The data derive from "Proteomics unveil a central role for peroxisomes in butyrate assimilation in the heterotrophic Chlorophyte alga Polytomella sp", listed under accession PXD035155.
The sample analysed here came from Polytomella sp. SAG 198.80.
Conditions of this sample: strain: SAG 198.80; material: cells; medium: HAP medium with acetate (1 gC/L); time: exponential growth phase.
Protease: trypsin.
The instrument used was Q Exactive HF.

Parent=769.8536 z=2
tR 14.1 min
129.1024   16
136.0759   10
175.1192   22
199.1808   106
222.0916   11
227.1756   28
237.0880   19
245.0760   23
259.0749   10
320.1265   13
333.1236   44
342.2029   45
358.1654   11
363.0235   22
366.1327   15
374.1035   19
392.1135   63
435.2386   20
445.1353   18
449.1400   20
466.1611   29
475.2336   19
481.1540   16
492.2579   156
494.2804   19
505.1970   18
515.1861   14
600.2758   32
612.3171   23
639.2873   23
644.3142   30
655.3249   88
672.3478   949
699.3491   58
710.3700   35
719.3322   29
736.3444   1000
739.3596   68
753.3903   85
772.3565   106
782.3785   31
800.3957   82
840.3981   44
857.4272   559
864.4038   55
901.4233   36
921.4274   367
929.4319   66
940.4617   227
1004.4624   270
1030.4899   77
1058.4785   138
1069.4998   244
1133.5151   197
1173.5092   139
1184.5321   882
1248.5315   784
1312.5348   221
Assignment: LIDEM[Oxidation]GQPM[Oxidation]GPYR
How sure: 99%
Competing matches: n/a
PTMs: oxidation on M5 and oxidation on M9
Monoisotopic mass: 1537.6905 Da
Matched intensity: 63%
Backbone bonds with an ion: 9 of 12
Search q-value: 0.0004
Protein match: PPM-type phosphatase domain-containing protein (PPAR00522_LOCUS8103, A0A7S0YI47)
Residues: 313-325
Observed mass: 1537.693 Da
Interpreted peaks: immonium Y at 136.0759, y1 at 175.1192, a2 at 199.1808, b2 at 227.1756, internal M[Oxidation]GQ at 333.1236, b3 at 342.2029, internal DEM[Oxidation]-H2O at 374.1035, internal DEM[Oxidation] at 392.1135, y3 at 435.2386, y4-NH3 at 475.2336, y4 at 492.2579, internal IDEM[Oxidation] at 505.1970, b5-H2O at 600.2758, y5 at 639.2873, y6-CH4SO at 672.3478, y6 at 736.3444, b7-CH4SO at 739.3596, y8-CH4SO at 857.4272, y7 at 864.4038, y8 at 921.4274, y9-CH4SO at 1004.4624, y11-CH4SO at 1248.5315, y11 at 1312.5348